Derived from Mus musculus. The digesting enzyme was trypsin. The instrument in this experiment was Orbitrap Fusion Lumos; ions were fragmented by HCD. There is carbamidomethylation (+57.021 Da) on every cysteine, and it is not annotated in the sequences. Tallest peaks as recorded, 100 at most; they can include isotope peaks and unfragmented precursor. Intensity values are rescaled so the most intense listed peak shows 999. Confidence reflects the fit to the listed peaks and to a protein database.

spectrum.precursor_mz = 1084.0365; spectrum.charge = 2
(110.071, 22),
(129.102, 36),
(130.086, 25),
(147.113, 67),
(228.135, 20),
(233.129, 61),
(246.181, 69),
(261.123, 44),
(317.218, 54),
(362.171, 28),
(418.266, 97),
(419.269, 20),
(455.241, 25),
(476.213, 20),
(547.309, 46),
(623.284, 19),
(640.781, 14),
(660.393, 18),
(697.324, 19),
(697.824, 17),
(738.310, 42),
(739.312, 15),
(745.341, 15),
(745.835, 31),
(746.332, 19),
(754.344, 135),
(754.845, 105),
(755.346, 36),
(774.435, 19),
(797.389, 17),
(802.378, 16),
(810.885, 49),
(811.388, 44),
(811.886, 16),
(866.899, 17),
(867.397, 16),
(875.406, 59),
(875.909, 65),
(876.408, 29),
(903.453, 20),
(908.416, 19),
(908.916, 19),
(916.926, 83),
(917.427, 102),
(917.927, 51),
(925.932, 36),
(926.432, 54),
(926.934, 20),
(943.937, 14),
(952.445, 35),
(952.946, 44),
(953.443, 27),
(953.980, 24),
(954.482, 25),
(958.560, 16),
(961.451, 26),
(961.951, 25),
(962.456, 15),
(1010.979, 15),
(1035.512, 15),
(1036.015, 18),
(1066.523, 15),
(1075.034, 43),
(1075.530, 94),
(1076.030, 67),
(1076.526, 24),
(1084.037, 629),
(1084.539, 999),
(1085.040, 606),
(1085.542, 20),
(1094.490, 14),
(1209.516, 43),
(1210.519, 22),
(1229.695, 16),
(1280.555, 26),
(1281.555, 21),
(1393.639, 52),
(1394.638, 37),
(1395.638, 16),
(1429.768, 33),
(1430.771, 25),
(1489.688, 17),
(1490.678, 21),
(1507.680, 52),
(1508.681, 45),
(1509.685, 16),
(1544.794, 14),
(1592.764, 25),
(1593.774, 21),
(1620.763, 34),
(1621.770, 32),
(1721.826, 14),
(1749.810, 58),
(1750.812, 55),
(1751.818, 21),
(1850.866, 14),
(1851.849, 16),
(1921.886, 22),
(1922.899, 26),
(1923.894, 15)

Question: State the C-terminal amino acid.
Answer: It is lysine (K).

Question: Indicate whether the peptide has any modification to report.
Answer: No, none to report.

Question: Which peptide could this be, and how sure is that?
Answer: PYTNFDAERDALNIETAVK
ID confidence: high, 99%

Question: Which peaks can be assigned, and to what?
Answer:
129.102 y1-H2O
130.086 y1-NH3
147.113 y1
228.135 int(LN)
233.129 a2
246.181 y2
261.123 b2
317.218 y3
362.171 b3
418.266 y4
419.269 y4 iso1
476.213 b4
547.309 y5
623.284 b5
640.781 b11(2+)
660.393 y6
697.324 b12(2+)
697.824 b12(2+) iso1
738.310 b6
739.312 b6 iso1
745.341 b13-H2O(2+)
745.835 b13-NH3(2+)
746.332 b13-NH3(2+) iso1
754.344 b13(2+)
754.845 b13(2+) iso1
755.346 b13(2+) iso2
774.435 y7
802.378 b14-NH3(2+)
810.885 b14(2+)
811.388 b14(2+) iso1
811.886 b14(2+) iso2
866.899 b15-NH3(2+)
867.397 b15-NH3(2+) iso1
875.406 b15(2+)
875.909 b15(2+) iso1
876.408 b15(2+) iso2
903.453 y16(2+)
916.926 b16-H2O(2+)
917.427 b16-H2O(2+) iso1
917.927 b16-H2O(2+) iso2
925.932 b16(2+)
926.432 b16(2+) iso1
926.934 b16(2+) iso2
952.445 b17-H2O(2+)
952.946 b17-H2O(2+) iso1
953.443 b17-H2O(2+) iso2
953.980 y17(2+)
954.482 y17(2+) iso1
958.560 y9
961.451 b17(2+)
961.951 b17(2+) iso1
962.456 b17(2+) iso2
1010.979 b18(2+)
1035.512 y18(2+)
1036.015 y18(2+) iso1
1075.034 precursor-H2O(2+)
1075.530 precursor-NH3(2+)
1076.030 precursor-NH3(2+) iso1
1076.526 precursor-NH3(2+) iso2
1084.037 precursor(2+)
1084.539 precursor(2+) iso1
1085.040 precursor(2+) iso2
1085.542 precursor(2+) iso3
1094.490 b9
1209.516 b10
1210.519 b10 iso1
1229.695 y11
1280.555 b11
1281.555 b11 iso1
1393.639 b12
1394.638 b12 iso1
1395.638 b12 iso2
1429.768 y13
1430.771 y13 iso1
1507.680 b13
1508.681 b13 iso1
1509.685 b13 iso2
1544.794 y14
1592.764 a14
1593.774 a14 iso1
1620.763 b14
1621.770 b14 iso1
1749.810 b15
1750.812 b15 iso1
1751.818 b15 iso2
1850.866 b16
1921.886 b17
1922.899 b17 iso1
1923.894 b17 iso2

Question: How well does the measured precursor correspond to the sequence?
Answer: Using the theoretical m/z of 1084.0369, one obtains an error of -0.4 ppm.